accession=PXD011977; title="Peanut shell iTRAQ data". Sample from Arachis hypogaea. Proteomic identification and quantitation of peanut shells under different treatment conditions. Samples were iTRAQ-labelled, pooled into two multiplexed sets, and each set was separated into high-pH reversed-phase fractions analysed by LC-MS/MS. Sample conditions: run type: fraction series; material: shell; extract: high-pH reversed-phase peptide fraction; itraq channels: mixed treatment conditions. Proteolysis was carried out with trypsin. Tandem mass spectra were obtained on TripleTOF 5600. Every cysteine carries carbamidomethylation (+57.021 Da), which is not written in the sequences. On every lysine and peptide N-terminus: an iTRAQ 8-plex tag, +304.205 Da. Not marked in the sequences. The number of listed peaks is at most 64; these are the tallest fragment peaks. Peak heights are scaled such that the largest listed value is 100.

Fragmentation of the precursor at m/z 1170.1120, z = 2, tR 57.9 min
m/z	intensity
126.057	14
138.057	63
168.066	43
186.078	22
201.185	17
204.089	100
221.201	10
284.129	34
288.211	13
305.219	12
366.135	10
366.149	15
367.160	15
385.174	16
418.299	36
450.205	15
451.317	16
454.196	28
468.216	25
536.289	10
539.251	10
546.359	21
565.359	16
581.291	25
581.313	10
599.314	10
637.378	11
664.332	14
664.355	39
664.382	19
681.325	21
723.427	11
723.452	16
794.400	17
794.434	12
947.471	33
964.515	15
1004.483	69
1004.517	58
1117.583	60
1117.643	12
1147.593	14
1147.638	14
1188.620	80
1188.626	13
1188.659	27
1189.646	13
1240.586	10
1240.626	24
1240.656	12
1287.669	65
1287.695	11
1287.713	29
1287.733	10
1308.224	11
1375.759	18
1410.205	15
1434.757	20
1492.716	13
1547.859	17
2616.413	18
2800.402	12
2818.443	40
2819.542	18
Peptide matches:
1. LQMGITEDVMNWTVELR (0.90)
Formula: C95[13C]7H167N26[15N]O31S2
Calculated monoisotopic mass: 2338.1968 Da
Intensity explained: 7%
Bond coverage: 4 of 16
Stretches of unproven order: M3-I5, T6-D8, V9-R17
What each peak is: 418.299: b1 | 546.359: b2 | 794.400: y13-H2O²⁺ | 1147.593: y9 | 1492.716: y12